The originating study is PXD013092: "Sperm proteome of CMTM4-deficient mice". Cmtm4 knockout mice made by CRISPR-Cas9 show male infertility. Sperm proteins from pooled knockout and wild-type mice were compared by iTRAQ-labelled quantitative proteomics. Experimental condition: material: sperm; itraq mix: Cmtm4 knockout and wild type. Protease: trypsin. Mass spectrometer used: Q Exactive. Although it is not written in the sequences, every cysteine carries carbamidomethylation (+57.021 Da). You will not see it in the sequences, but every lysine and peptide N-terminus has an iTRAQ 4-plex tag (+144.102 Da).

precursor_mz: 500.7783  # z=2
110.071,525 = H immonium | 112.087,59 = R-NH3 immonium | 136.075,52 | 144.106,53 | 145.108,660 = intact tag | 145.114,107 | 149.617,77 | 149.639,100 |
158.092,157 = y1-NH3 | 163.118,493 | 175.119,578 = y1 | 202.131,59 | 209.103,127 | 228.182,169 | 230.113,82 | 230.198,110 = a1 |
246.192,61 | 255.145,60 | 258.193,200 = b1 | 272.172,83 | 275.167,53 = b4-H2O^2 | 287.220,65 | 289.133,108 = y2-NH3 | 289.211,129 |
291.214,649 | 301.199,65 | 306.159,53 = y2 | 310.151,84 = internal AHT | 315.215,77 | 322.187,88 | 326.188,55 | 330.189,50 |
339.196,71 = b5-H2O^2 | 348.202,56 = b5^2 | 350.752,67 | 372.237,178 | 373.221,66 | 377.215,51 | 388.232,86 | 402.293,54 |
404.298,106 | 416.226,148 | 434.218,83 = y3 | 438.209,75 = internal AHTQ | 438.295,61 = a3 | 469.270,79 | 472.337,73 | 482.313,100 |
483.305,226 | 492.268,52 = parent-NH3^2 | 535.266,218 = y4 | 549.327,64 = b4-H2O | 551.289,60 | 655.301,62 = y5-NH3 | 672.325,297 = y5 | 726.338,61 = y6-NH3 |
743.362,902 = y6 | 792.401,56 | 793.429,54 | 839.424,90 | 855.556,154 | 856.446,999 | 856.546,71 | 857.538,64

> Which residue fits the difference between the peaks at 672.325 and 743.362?
Gap 71.037: alanine (A), residue mass 71.037.

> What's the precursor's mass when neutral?
First m/z − 1.00728, then × 2: 999.542 Da.

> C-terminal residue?
Arginine, R.

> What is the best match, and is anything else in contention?
IAHTQMR, 99%

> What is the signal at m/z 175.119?
Peak at m/z 175.119, assigned y1: the last residue (R), charge 1+.